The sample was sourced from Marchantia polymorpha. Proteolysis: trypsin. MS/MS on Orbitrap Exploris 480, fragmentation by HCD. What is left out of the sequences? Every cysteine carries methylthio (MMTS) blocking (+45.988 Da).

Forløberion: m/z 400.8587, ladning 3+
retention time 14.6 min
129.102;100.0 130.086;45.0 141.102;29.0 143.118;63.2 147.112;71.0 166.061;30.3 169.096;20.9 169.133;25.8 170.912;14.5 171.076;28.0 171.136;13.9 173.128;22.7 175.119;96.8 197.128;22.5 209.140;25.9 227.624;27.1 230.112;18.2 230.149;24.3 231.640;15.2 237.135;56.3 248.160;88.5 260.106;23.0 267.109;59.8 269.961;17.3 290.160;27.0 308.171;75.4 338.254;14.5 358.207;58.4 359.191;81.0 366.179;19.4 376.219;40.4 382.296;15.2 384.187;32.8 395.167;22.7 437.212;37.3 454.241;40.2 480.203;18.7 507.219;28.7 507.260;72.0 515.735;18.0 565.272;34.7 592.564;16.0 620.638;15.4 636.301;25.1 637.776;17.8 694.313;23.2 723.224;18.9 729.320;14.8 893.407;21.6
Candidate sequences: {"AVHEQEMQTK": "confident, 99%"}
Modified residues: none; Calculated monoisotopic mass: 1199.5605 Da; Mass error: -5.2 ppm; Share of listed intensity explained: 67%; Protein match: Uncharacterized protein (MARPO_0090s0030, A0A2R6WHG7); Protein positions: 2062-2071; Precursor neutral mass: 1199.554 Da; Residues the ladder does not order: A1-V2
Identified fragments: y1-H2O (129.102), y1-NH3 (130.086), a2 (143.118), y1 (147.112), internal VH-CO (209.140), internal QT (230.112), y2-H2O (230.149), internal VH (237.135), y2 (248.160), internal MQ (260.106), internal HE (267.109), b3-H2O (290.160), b3 (308.171), y3-H2O (358.207), y3-NH3 (359.191), internal VHE (366.179), y3 (376.219), internal HEQ (395.167), b4 (437.212), y8-NH3 2+ (507.219), y4 (507.260), y8 2+ (515.735), b5 (565.272), y5 (636.301), b6 (694.313), y7 (893.407)